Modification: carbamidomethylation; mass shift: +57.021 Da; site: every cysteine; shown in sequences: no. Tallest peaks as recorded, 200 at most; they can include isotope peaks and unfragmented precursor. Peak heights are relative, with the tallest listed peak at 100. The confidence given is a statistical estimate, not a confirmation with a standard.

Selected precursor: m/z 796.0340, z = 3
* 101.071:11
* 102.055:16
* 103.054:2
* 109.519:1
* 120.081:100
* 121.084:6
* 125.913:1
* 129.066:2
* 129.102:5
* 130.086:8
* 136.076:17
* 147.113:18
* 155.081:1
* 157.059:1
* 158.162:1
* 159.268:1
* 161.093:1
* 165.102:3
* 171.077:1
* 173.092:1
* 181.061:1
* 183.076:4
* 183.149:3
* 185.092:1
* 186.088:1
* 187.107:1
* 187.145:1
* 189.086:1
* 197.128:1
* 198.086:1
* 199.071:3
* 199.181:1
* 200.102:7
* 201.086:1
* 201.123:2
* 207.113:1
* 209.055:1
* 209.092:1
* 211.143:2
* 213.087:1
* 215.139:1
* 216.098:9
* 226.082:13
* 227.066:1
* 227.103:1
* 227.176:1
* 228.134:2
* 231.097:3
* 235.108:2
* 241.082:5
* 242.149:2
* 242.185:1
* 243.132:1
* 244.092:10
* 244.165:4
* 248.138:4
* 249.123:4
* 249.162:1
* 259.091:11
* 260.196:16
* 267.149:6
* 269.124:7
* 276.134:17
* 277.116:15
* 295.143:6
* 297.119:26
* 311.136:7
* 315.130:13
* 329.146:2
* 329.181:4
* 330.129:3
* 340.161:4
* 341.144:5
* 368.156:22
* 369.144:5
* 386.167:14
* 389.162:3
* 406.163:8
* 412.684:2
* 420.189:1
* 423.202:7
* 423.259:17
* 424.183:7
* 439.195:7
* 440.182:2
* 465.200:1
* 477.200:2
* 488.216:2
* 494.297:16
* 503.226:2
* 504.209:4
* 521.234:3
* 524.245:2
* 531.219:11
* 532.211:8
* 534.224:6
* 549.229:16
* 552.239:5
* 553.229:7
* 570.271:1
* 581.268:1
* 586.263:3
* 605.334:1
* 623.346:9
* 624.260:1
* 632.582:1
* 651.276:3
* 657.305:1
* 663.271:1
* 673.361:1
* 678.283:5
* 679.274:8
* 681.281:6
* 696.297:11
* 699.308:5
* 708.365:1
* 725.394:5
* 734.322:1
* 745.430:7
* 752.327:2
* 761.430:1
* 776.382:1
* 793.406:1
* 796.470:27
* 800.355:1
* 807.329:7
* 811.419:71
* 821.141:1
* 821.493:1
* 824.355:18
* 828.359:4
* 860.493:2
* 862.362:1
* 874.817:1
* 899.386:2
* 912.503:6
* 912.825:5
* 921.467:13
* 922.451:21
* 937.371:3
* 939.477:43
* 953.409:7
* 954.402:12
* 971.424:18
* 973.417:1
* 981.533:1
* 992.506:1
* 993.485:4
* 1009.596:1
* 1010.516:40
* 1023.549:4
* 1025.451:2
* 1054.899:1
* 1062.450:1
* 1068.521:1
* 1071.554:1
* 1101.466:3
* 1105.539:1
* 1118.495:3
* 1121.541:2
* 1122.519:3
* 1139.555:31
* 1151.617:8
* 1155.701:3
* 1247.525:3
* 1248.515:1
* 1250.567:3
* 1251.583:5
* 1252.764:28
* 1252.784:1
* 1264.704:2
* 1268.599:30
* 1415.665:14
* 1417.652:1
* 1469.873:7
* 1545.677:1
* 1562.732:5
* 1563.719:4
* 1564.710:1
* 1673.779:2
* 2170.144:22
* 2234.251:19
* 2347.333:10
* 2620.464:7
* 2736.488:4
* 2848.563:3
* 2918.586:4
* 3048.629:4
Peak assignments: y1 +K = 147.113, y2 +L = 260.196, y3 +Y = 423.259, y4 +A = 494.297, y7 +STE = 811.419, y8 +Q = 939.477, y9 +A = 1010.516, y10 +E = 1139.555, y11 +E = 1268.599, y12 +F = 1415.665, y13 +F = 1562.732, b2 +EN = 244.092, b3 +A = 315.130, b4 +A = 386.167, b5 +Y = 549.229, b6 +F = 696.297, b7 +Q = 824.355, b8 +F = 971.424, b9 +F = 1118.495, b10 +E = 1247.525, y1-H2O = 129.102, y1-NH3 = 130.086, y2-H2O = 242.185, y5-H2O = 605.334, y7-H2O = 793.406, y8-H2O = 921.467, y8-NH3 = 922.451, y9-H2O = 992.506, y9-NH3 = 993.485, y10-H2O = 1121.541, y11-NH3 = 1251.583, y14-NH3 = 1673.779, b2-H2O = 226.082, b2-NH3 = 227.066, b3-H2O = 297.119, b4-H2O = 368.156, b5-H2O = 531.219, b6-H2O = 678.283, b6-NH3 = 679.274, b7-NH3 = 807.329, b8-H2O = 953.409, b8-NH3 = 954.402, b9-NH3 = 1101.466, a1 = 102.055, a2 = 216.098, a5 = 521.234, internal-ST-CO = 161.093, internal-ST-H2O = 171.077, internal-EA-CO = 173.092, internal-EA-H2O = 183.076, internal-NA = 186.088, internal-ST = 189.086, internal-AQ = 200.102, internal-EA = 201.086, internal-AY-CO = 207.113, internal-TE-H2O = 213.087, internal-TE = 231.097, internal-AY = 235.108, internal-EE-H2O = 241.082, internal-FQ-CO = 248.138, internal-FE-CO = 249.123, internal-EE = 259.091, internal-FF-CO = 267.149, internal-FQ = 276.134, internal-FE = 277.116, internal-FF = 295.143, internal-YF = 311.136, internal-EAQ = 329.146, internal-EEA = 330.129, internal-FEE = 406.163, internal-NAAY = 420.189, internal-FQF = 423.202, internal-FFE = 424.183, internal-YFQ = 439.195, internal-TEAY = 465.200, internal-FEEA = 477.200, internal-FFEE = 553.229, internal-FQFF = 570.271, internal-YFQF = 586.263, imm(Q) = 101.071, imm(F) = 120.081, imm(Y) = 136.076, imm(F) iso1 = 121.084
Possible identities:
1. ENAAYFQFFEEAQSTEAYLK - 99%
Mods: none
Calculated mass: 2385.0801 Da
Cleavages seen: 16 of 19
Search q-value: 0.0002
Protein: Desmoplakin (DSP, P15924)
Neutral mass: 2385.080 Da

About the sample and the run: The sample comes from Homo sapiens. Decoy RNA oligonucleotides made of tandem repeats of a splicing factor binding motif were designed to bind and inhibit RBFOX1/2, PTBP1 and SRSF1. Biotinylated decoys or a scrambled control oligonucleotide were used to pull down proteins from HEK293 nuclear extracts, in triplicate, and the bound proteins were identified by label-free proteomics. Sample conditions: strain: HEK293; material: nuclear extract; extract: biotinylated RNA oligonucleotide pull-down. The digest was prepared with trypsin. The peptides were measured on Q Exactive. The peak lists were processed by MaxQuant, which moves fragments of known charge to their 1+ m/z.